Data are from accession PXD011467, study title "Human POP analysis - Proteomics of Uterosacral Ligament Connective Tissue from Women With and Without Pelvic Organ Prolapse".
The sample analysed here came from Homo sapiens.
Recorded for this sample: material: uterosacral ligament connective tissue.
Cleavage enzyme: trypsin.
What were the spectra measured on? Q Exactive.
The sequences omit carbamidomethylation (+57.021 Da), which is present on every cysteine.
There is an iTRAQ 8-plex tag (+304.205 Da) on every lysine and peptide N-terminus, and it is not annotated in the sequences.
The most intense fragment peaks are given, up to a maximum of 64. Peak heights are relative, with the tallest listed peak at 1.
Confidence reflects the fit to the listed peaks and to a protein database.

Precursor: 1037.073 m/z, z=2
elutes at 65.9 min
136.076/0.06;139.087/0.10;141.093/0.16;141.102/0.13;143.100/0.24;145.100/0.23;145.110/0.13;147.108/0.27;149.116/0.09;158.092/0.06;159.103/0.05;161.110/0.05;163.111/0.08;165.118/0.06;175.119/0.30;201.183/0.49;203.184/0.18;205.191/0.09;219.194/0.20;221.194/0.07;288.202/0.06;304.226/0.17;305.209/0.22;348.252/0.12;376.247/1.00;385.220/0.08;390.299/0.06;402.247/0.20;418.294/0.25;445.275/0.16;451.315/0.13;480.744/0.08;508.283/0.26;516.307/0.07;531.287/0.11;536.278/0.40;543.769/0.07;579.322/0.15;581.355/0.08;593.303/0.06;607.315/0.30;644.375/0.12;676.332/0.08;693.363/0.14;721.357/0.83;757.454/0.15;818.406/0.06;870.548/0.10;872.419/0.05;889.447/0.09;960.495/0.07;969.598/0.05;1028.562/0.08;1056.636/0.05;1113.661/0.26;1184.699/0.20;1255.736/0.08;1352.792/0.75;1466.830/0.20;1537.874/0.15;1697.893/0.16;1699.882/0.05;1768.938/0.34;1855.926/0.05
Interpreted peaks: 175.119: y1 +R | 288.202: y2 +L | 402.247: y3 +N | 531.287: y4 +E | 644.375: y5 +L | 757.454: y6 +L | 870.548: y7 +I | 969.598: y8 +V | 1056.636: y9 +S | 1113.661: y10 +G | 1184.699: y11 +A | 1255.736: y12 +A | 1352.792: y13 +P | 1466.830: y14 +N | 1537.874: y15 +A | 1697.893: y16 +C | 376.247: b1 +A | 536.278: b2 +C | 607.315: b3 +A | 721.357: b4 +N | 818.406: b5 +P | 889.447: b6 +A | 960.495: b7 +A | 158.092: y1-NH3 | 385.220: y3-NH3 | 872.419: b6-NH3 | 348.252: a1 | 508.283: a2 | 579.322: a3 | 693.363: a4 | 1028.562: prec-NH3²⁺ | 305.209: cleaved tag
Candidate: ACANPAAGSVILLENLR
Posterior probability: 99%
Chemical formula: C82[13C]7H153N26[15N]O27S
Explained intensity: 61%
Bonds covered: 16 of 16
Source protein: Phosphoglycerate kinase 1 (PGK1, P00558)
Position in protein: 107-123
Observed mass: 2072.131 Da